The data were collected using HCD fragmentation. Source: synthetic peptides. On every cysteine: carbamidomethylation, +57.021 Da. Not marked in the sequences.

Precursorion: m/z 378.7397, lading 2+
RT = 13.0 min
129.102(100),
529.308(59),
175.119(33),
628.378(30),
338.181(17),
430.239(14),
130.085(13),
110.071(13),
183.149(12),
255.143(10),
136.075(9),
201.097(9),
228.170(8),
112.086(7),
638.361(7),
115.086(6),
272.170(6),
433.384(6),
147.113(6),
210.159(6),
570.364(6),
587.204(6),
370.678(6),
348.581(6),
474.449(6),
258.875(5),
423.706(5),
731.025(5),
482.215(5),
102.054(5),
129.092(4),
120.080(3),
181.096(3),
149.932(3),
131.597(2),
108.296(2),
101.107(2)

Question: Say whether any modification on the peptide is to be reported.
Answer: Negative.

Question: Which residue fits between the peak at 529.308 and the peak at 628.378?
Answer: Gap of 99.070 observed, consistent with residue mass 99.068 for valine (V).

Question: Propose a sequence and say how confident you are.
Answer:
1) KVVASPR	0.99

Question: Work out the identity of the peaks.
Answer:
y1 175.119
y2 272.170
y4 430.239
y5 529.308
y6 628.378
b2 228.170
y2-NH3 255.143
b2-H2O 210.159
a1 101.107
imm(R-NH3) 112.086

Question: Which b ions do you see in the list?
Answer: b2.

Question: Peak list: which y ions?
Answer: y1, y2, y4, y5 and y6.

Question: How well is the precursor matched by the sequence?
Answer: The calculated value is m/z 378.7400, and the resulting error is -0.7 ppm.